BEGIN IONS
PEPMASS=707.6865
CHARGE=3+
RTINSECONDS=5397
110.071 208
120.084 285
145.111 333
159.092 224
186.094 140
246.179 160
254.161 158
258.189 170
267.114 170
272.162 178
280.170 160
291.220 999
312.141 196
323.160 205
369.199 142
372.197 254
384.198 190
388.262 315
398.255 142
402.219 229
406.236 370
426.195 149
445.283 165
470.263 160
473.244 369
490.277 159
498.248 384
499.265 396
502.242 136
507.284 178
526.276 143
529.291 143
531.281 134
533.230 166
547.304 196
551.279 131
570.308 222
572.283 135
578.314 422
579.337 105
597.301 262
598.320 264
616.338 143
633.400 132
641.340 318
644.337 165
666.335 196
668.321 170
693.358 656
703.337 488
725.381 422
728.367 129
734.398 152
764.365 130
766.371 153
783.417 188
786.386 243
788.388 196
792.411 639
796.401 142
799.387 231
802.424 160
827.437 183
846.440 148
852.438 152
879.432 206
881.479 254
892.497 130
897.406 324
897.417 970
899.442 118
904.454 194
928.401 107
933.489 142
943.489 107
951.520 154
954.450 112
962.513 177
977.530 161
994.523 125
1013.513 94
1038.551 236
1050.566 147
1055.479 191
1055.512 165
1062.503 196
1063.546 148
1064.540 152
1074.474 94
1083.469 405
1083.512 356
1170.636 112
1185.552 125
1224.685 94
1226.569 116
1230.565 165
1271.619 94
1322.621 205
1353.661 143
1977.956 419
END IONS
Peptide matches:
1) [iTRAQ4plex]-SHEVQGDWFVVDATDK[iTRAQ4plex] (prob. 99%)
Calculated mass: 2120.0418 Da
Precursor error: -2.0 ppm
Cleavages seen: 12 of 15
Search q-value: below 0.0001
Source protein: Large ribosomal subunit protein uL13 (rplM, B5EQH8)
Residues whose order the peaks leave open: S1-H2, G6-D7, D12-A13
What each peak is:
ion	m/z
H immonium	110.071
F immonium	120.084
tag ion	145.111
W immonium	159.092
y(1)	291.220
b(2)	369.199
y(2)	406.236
b(3)	498.248
y(3)	507.284
b(4)	597.301
y(5)	693.358
b(5)	725.381
y(6)	792.411
b(13)-NH3 2+	799.387
b(7)	897.417
y(8)	1038.551
b(8)	1083.512
b(9)	1230.565
y(10)-NH3	1322.621

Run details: The material is from Acidithiobacillus ferrooxidans ATCC 53993. Cells washed, sonicated; proteins precipitated, reduced (TCEP), alkylated (MMTS), trypsin-digested, iTRAQ 4-plex labelled (114 control, 115 adapted 100 mM CdSO4, 116 75 mM CdSO4 shock), pooled; nanoLC C18 250 min gradient, TripleTOF 5600 IDA. Conditions of this sample: strain: ATCC 53993; material: cells; itraq mix: control (114), adapted to 100 mM CdSO4 (115), 60 min shock in 75 mM CdSO4 (116). Protein digestion was performed with trypsin. Spectra were acquired on TripleTOF 5600.